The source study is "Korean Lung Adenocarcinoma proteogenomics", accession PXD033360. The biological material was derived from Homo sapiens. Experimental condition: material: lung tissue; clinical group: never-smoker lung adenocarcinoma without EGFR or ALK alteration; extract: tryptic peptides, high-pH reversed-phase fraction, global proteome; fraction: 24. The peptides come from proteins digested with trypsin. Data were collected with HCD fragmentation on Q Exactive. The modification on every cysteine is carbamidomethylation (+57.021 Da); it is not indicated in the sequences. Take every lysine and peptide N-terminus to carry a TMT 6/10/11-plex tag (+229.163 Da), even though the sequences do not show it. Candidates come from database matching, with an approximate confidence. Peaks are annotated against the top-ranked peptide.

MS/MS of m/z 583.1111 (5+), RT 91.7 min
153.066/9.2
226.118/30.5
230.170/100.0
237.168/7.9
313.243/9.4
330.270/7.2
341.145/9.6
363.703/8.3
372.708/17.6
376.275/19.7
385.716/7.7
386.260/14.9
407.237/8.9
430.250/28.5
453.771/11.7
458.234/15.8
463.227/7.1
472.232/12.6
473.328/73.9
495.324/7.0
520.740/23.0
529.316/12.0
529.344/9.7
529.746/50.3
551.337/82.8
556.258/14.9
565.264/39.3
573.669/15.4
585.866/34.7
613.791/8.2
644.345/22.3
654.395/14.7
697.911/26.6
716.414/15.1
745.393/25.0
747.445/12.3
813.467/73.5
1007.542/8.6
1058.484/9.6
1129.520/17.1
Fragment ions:
| m/z | ion |
|---|---|
| 376.275 | y1 |
| 473.328 | y2 |
| 237.168 | y2++ |
| 716.414 | y5 |
| 813.467 | y6 |
| 407.237 | y6++ |
| 585.866 | y7++ |
| 654.395 | y8++ |
| 697.911 | y9++ |
| 747.445 | y10++ |
| 573.669 | y12+++ |
| 430.250 | b2 |
| 529.316 | b3 |
| 644.345 | b4 |
| 1058.484 | b8-CH4SO |
| 1129.520 | b9-CH4SO |
| 341.145 | internal PGGE |
| 230.170 | whole tag |
Proposed sequence: AEVDM(ox)DTDAPQVSHKPGGEPK 90%
Modified residues: oxidation on M5
Elemental formula: C116[13C]12H206N29[15N]3O42S
Precursor mass error: +6.5 ppm
Intensity explained: 54%
Cleavages seen: 12 of 20
Source protein: Cytoplasmic dynein 1 heavy chain 1 (DYNC1H1, Q14204)
Position in protein: 934-954
Protein's organism: Homo sapiens
Observed mass: 2910.519 Da
Stretches of unproven order: A1-E2, M5-A9, P10-Q11, G17-E19